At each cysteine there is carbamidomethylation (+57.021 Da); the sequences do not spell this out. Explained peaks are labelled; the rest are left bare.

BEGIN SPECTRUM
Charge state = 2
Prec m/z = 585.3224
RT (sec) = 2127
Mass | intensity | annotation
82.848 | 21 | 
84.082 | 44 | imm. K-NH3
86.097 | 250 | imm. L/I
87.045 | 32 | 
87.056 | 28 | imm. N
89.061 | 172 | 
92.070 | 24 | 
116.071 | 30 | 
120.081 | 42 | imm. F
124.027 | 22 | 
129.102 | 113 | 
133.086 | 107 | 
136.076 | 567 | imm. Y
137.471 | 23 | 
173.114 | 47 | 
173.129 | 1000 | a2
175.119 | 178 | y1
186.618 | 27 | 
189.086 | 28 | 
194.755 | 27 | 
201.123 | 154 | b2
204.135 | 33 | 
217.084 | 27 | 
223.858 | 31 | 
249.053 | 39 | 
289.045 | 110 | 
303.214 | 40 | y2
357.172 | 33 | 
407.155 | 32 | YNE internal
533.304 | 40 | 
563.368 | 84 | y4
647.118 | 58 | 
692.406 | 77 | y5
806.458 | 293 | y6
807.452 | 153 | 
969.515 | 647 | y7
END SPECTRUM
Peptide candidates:
* SIYNEFLKR (firm, 99%)
Mods: none | Formula: C54H84N14O15 | Monoisotopic mass: 1168.6241 Da | Precursor error: +5.3 ppm | Share of listed intensity explained: 74% | Bond coverage: 6 of 8 | Measured neutral mass: 1168.630 Da

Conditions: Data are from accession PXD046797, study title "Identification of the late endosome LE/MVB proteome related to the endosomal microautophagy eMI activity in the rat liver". Taxon: Rattus norvegicus. Sample details: material: liver subcellular fraction; extract: co-immunoprecipitation. Digested with trypsin.